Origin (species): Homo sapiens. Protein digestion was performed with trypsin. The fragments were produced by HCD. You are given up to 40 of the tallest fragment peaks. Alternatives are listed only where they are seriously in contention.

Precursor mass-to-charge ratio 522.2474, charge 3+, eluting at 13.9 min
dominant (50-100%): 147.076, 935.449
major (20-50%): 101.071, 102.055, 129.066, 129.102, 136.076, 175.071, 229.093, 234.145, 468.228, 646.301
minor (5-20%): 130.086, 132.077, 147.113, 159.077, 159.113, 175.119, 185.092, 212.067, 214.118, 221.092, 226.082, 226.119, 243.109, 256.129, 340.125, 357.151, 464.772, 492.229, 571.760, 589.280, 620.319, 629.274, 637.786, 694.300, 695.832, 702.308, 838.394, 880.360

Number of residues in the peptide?
It contains 14 residues.

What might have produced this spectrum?
SSVNNQPSMKEESK (firm)

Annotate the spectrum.
y1 = 147.113, y2 = 234.145, y4 = 492.229, y5 = 620.319, y7 = 838.394, y8 = 935.449, y8²⁺ = 468.228, y10²⁺ = 589.280, y11²⁺ = 646.301, y12²⁺ = 695.832, b2 = 175.071, y1-H2O = 129.102, y1-NH3 = 130.086, y11-NH3²⁺ = 637.786, b3-H2O = 256.129, a2 = 147.076, internal PS = 185.092, internal VN = 214.118, internal QP = 226.119, internal NN = 229.093, internal NQ = 243.109, internal NNQ = 357.151, internal PSMKEE = 702.308, Imm-Q = 101.071, Imm-E = 102.055

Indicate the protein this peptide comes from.
Adhesion G protein-coupled receptor B3 (ADGRB3, O60242), residues 1314 to 1327.

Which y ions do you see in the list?
y1, y2, y4, y5, y7, y8, y10, y11 and y12.

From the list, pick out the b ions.
b2.

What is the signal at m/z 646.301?
The m/z 646.301 peak is y11²⁺, meaning the last 11 residues (NNQPSMKEESK), charge 2+.